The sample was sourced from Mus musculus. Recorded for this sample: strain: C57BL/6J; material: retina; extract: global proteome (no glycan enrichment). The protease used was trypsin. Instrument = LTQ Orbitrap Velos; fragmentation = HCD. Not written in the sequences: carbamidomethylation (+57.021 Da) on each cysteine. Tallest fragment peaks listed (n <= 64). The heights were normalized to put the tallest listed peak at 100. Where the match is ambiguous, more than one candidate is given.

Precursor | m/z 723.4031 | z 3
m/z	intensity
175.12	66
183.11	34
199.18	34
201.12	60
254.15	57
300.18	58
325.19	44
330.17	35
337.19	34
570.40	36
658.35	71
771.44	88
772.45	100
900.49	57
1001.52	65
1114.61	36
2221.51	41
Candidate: ISEPGVALTSVLTELQQNLR
Assignment confidence: fairly high, 90%
Formula: C94H162N26O32
Theoretical neutral mass: 2167.1848 Da
Precursor error: +1.2 ppm
Explained intensity: 62%
Backbone bonds with an ion: 8 of 19
From protein: AP-4 complex subunit epsilon-1 (Ap4e1, Q80V94)
Position in protein: 1043-1062
Observed mass: 2167.187 Da
Peak labels:
175.12	66	y1
183.11	34	b2-H2O
199.18	34	n/a
201.12	60	b2
254.15	57	int PGV
300.18	58	n/a
325.19	44	n/a
330.17	35	b3
337.19	34	n/a
570.40	36	n/a
658.35	71	y5
771.44	88	y6
772.45	100	n/a
900.49	57	y7
1001.52	65	y8
1114.61	36	y9
2221.51	41	n/a